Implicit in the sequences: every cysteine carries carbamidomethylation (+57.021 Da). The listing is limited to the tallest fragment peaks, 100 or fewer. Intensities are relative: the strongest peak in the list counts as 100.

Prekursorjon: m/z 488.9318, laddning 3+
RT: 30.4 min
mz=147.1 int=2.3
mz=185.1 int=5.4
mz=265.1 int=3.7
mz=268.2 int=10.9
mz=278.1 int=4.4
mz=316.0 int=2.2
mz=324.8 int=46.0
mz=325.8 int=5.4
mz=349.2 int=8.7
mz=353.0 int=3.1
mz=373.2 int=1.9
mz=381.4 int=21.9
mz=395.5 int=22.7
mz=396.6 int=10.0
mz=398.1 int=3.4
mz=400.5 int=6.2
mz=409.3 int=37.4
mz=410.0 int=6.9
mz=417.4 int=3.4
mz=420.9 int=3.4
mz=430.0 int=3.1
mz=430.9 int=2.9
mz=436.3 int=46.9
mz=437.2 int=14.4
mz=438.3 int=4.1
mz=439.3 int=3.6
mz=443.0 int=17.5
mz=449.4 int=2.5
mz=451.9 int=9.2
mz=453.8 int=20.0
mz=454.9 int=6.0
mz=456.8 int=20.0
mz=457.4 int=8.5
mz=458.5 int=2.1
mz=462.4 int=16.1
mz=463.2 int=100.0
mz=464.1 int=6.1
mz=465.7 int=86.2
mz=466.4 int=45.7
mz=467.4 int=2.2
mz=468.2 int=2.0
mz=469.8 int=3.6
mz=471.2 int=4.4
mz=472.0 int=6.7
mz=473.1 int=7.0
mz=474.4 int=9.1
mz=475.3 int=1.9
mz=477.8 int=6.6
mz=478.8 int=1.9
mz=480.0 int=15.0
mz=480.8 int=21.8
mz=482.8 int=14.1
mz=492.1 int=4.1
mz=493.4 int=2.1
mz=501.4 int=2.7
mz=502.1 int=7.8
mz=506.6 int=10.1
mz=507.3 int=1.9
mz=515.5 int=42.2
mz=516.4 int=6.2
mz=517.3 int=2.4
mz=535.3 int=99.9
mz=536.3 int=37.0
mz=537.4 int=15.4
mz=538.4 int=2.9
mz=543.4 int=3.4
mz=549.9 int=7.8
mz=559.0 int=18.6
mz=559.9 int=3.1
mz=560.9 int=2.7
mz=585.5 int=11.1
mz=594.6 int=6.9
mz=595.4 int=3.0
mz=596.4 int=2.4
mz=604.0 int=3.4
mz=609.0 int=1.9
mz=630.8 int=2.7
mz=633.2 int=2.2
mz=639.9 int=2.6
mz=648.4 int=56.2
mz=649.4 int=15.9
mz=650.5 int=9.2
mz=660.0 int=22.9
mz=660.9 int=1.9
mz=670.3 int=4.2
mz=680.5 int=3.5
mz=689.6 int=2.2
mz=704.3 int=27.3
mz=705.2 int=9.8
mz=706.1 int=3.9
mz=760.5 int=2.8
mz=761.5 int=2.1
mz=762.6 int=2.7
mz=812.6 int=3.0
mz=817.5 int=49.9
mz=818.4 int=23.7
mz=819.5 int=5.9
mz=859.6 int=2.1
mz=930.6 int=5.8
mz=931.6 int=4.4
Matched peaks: 147.1 y1 | 268.2 y5++ | 278.1 y2 | 324.8 y6++ | 349.2 y3 | 381.4 y7++ | 409.3 b7++ | 436.3 y4 | 437.2 y4 iso1 | 456.8 b8-H2O++ | 465.7 b8++ | 515.5 b9++ | 535.3 y5 | 536.3 y5 iso1 | 559.0 b10++ | 585.5 b11-H2O++ | 648.4 y6 | 649.4 y6 iso1 | 660.0 b12++ or y12-H2O++ | 704.3 b6 | 705.2 b6 iso1 | 817.5 b7 | 818.4 b7 iso1
Peptide matches:
1) KFDTPDIIVSAMK [very high, 99%]
Modified residues: none
Calculated monoisotopic mass: 1463.7694 Da
Intensity explained: 55%
Precursor neutral mass: 1463.774 Da
Stretches of unproven order: K1-D6

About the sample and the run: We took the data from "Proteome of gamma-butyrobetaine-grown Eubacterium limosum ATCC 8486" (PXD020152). Organism of origin: Eubacterium limosum. Recorded for this sample: strain: ATCC 8486; genome: CP019962.1; material: cells; treatment: gamma-butyrobetaine as growth substrate; dose: 50 mM; medium: defined anaerobic low salt medium. The sample was digested using trypsin. The experiment used Orbitrap Fusion as its mass spectrometer. Fragment m/z values are accurate only to about 0.5.